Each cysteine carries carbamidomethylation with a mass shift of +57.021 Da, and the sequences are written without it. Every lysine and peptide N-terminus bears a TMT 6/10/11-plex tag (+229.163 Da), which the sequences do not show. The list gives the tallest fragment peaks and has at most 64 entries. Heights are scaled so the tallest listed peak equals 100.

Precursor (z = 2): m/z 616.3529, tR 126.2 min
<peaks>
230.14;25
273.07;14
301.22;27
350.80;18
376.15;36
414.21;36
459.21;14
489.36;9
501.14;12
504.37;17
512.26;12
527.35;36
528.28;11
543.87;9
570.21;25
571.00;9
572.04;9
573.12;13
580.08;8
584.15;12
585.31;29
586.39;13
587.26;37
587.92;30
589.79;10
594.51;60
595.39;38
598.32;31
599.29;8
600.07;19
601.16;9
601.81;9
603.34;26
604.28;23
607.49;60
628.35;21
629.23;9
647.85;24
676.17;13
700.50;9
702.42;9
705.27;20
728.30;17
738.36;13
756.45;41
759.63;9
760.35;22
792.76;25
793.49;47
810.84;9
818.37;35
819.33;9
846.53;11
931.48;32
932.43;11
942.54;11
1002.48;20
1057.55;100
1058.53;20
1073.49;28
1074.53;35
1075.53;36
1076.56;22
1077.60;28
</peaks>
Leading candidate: AILTQWDR
Reliability: 0.99
Formula: C53[13C]4H91N14[15N]O15 | Precursor mass error: -0.9 ppm | Share of listed intensity explained: 38% | Bond coverage: 7 of 7 | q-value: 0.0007 | Order not shown by the fragments: none
Annotated peaks:
1057.55 b7
607.49 parent-H2O 2+
756.45 b5
527.35 b3
414.21 b2
818.37 y6
931.48 y7
301.22 b1
604.28 y4
628.35 b4
705.27 y5
1058.53 b7 isotope
273.07 y2-NH3 or a1
459.21 y3-NH3
738.36 b5-H2O
942.54 b6
932.43 y7 isotope
528.28 b3 isotope
819.33 y6 isotope
629.23 b4 isotope

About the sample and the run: In terms of species, the sample is from Mus musculus. Enzyme: trypsin. MS instrument: Orbitrap Fusion Lumos | fragmentation: CID. Fragments were measured at unit resolution, so match them within 0.5 m/z.